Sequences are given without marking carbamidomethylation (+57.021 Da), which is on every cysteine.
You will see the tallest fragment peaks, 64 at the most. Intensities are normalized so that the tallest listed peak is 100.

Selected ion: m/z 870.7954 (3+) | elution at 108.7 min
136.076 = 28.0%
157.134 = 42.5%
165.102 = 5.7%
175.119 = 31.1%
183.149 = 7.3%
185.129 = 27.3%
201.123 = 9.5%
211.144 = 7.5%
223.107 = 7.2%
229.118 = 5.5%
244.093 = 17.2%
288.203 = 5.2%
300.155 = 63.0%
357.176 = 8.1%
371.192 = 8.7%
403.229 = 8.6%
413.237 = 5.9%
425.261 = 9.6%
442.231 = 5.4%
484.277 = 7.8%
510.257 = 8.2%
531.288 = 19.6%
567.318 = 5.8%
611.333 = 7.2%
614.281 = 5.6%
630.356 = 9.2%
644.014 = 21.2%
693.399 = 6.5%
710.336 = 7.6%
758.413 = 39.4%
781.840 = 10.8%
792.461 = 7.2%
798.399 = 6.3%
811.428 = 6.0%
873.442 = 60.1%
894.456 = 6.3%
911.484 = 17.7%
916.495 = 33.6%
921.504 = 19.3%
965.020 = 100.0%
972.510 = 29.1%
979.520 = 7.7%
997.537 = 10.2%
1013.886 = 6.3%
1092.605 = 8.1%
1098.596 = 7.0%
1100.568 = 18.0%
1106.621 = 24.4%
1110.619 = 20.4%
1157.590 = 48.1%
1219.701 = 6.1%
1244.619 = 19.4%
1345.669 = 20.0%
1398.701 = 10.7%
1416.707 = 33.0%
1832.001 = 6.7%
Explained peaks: 157.134 is a2, 175.119 is y1, 185.129 is b2, 201.123 is int ID-CO, 229.118 is int ID, 244.093 is int NE, 300.155 is b3, 357.176 is int NEI, 371.192 is int DIAA, 403.229 is y3, 413.237 is b4, 442.231 is int VDQV, 484.277 is b5, 531.288 is y4, 630.356 is y5, 758.413 is y6, 798.399 is b8, 873.442 is y7, 894.456 is b9-NH3, 911.484 is b9, 972.510 is y8, 1100.568 is y9, 1157.590 is y10, 1244.619 is y11, 1345.669 is y12, 1398.701 is y13-H2O, 1416.707 is y13
Proposed sequence: AIDIAANEILAVATSGQVDQVQLDR
Conf.: very high
Chemical formula: C111H188N32O40
Intensity explained: 59%
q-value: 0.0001
Protein match: Complex III subunit II (KK1_023842, A0A151TKF1)
Protein positions: 424-448
Species: Cajanus cajan
Observed mass: 2609.364 Da

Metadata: The sample under study is from Cajanus cajan. The sample: material: leaf. Proteolysis was carried out with trypsin. What were the spectra measured on? Q Exactive HF.